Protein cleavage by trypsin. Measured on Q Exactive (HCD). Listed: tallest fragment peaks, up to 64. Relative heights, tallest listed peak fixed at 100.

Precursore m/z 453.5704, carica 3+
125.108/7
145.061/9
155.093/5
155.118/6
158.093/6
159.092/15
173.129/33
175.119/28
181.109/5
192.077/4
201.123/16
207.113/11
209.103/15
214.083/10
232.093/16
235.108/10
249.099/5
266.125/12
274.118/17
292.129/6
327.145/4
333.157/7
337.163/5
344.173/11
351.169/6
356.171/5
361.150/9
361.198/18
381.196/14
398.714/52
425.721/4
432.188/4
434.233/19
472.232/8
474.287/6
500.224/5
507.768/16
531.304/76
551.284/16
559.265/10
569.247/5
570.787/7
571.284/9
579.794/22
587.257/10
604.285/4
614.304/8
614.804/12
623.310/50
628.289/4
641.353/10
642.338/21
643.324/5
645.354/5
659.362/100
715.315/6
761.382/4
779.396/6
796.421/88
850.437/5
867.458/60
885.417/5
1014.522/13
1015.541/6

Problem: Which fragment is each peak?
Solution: 175.119 (y1 +R), 361.198 (y2 +W), 474.287 (y3 +L), 531.304 (y4 +G), 659.362 (y5 +Q), 796.421 (y6 +H), 398.714 (y6^2), 867.458 (y7 +A), 434.233 (y7^2), 1014.522 (y8 +F), 507.768 (y8^2), 551.284 (y9^2 +S), 579.794 (y10^2 +G), 623.310 (y11^2 +S), 201.123 (b2 +LS), 885.417 (b9), 158.093 (y1-NH3), 344.173 (y2-NH3), 642.338 (y5-NH3), 779.396 (y6-NH3), 850.437 (y7-NH3), 425.721 (y7-NH3^2), 570.787 (y10-H2O^2), 571.284 (y10-NH3^2), 614.304 (y11-H2O^2), 173.129 (a2), 145.061 (int. SG), 181.109 (int. AH-CO), 207.113 (int. SF-CO), 209.103 (int. AH), 214.083 (int. SGS-H2O), 232.093 (int. SGS), 235.108 (int. SF), 266.125 (int. HQ), 274.118 (int. GSF-H2O), 292.129 (int. GSF), 337.163 (int. AHQ), 356.171 (int. FAH), 159.092 (imm(W)), 614.804 (y11-H2O^2 iso1)

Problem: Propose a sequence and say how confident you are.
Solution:
#1 LSGSFAHQGLWR 0.99

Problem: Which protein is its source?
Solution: Lens fiber membrane intrinsic protein (LIM2, P55344), residues 33 to 44.

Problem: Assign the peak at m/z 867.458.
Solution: For m/z 867.458, the assignment is y7: the last 7 residues (AHQGLWR), charge 1+.